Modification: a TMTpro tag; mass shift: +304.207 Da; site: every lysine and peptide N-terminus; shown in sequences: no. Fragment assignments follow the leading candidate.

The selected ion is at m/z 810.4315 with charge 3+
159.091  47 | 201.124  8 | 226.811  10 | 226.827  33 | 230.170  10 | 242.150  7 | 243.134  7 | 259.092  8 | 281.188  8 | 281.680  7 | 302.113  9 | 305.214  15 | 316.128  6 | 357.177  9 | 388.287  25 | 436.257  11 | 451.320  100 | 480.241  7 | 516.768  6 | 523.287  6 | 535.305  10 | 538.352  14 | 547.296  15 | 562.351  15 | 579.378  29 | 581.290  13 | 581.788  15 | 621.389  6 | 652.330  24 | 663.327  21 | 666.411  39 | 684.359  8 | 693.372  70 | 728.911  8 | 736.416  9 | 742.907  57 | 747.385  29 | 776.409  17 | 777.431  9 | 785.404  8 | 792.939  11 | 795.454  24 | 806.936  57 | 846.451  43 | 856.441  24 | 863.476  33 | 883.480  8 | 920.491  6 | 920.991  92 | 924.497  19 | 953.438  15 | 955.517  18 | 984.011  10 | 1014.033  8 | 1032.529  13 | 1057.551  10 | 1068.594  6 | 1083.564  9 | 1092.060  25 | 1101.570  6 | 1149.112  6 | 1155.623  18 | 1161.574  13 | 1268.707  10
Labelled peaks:
159.091	W immonium
846.451	b5
747.385	b4
856.441	y7
955.517	y8
1155.623	y10
305.214	whole tag
547.296	y4
1032.529	b6
1161.574	b7
535.305	b2
1268.707	y11
785.404	y6
684.359	y5
1068.594	y9
Best hit: ETPDVWEISLVATHPQFR, high
Modified residues: only the fixed ones
Chemical formula: C105[13C]7H170N26[15N]2O32
Precursor error: +0.6 ppm
Share of listed intensity explained: 22%
Protein: Putative peptide N-acetyltransferase (Bd1544, Q6MMS9)
Protein positions: 64-81
Species: Bdellovibrio bacteriovorus
Precursor neutral mass: 2428.273 Da

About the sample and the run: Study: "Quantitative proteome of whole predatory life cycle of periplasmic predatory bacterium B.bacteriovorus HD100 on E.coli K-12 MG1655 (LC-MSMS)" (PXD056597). The sample was obtained from Bdellovibrio bacteriovorus HD100. Conditions of this sample: strain: HD100 and K-12 MG1655; material: cell pellet; genotype: wild type; medium: Ca/HEPES buffer. The peptides result from digestion with trypsin. Analysis was carried out on Orbitrap Fusion Lumos.